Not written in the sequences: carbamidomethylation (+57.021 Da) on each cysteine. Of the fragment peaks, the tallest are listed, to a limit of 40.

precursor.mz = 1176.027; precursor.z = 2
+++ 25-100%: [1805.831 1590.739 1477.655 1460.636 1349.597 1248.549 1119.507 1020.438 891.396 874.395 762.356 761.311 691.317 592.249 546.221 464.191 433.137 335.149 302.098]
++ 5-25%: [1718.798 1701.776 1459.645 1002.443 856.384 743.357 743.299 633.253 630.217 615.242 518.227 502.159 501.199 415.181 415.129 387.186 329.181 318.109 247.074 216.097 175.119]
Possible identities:
1) MDADLSQLQTEVEEAVQECR (99%)
Modified residues: only the fixed ones; Elemental formula: C94H155N27O39S2; Calculated monoisotopic mass: 2350.0417 Da; Intensity explained: 96%; Bonds covered: 18 of 19; Species: Homo sapiens; Measured neutral mass: 2350.039 Da
What each peak is: 175.119: y1, 216.097: internal SQ, 247.074: b2, 302.098: internal DAD, 318.109: b3, 329.181: internal LSQ, 335.149: y2, 387.186: internal ADLS, 415.129: b4-H2O, 415.181: internal DADL, 433.137: b4, 464.191: y3, 518.227: a5, 546.221: b5, 592.249: y4, 615.242: b6-H2O, 633.253: b6, 691.317: y5, 743.299: b7-H2O, 761.311: b7, 762.356: y6, 856.384: b8-H2O, 874.395: b8, 891.396: y7, 1020.438: y8, 1119.507: y9, 1248.549: y10, 1349.597: y11, 1459.645: y12-H2O, 1460.636: y12-H2O iso1, 1477.655: y12, 1590.739: y13, 1701.776: y14-NH3, 1718.798: y14, 1805.831: y15

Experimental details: The biological material was derived from Homo sapiens. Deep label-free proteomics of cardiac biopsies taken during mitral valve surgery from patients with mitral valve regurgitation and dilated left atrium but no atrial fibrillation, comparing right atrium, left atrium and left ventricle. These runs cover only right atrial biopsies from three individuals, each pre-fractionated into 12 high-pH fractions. Sample conditions: material: right atrium biopsy; clinical group: mitral valve regurgitation; fraction: 12. Digestion enzyme: trypsin. Data were collected with HCD fragmentation on Q Exactive.